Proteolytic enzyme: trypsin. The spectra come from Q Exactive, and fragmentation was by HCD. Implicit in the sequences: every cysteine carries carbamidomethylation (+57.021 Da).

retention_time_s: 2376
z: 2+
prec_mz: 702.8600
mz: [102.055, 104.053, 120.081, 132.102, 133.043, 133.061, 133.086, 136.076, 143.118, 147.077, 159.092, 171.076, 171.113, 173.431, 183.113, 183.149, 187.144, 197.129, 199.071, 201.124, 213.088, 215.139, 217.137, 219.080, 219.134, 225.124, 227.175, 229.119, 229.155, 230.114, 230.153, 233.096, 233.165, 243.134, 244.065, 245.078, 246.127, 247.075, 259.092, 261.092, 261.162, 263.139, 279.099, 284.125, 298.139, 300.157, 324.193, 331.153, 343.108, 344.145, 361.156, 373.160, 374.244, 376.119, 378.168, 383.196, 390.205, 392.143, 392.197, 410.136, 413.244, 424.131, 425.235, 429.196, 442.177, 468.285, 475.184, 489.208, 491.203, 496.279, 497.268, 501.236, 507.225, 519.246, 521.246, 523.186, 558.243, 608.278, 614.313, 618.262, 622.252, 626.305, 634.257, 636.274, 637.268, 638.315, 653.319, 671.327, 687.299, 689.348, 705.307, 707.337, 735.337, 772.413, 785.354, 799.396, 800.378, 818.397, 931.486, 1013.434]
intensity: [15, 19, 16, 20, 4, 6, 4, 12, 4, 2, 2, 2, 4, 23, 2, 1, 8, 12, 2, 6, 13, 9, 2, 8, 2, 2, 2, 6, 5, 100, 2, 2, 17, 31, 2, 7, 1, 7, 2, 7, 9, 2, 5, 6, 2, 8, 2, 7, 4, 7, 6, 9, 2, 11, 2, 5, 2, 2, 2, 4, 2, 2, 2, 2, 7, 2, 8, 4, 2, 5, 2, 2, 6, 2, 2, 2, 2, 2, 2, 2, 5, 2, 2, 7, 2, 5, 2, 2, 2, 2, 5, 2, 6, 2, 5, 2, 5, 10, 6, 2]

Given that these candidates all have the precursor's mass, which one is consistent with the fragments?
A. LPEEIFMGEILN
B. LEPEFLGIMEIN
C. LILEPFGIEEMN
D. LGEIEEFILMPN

It's D: LGEIEEFILMPN.

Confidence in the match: 99%
Assigned peaks: 102.055 is immonium E, 104.053 is immonium M, 120.081 is immonium F, 133.061 is y1, 143.118 is a2, 171.113 is b2, 213.088 is y2-NH3, 230.114 is y2, 300.157 is b3, 361.156 is y3, 374.244 is internal-FIL, 390.205 is internal-EFI, 413.244 is b4, 519.246 is internal-IEEF, 653.319 is b6-H2O, 671.327 is b6, 800.378 is b7-H2O, 818.397 is b7, 931.486 is b8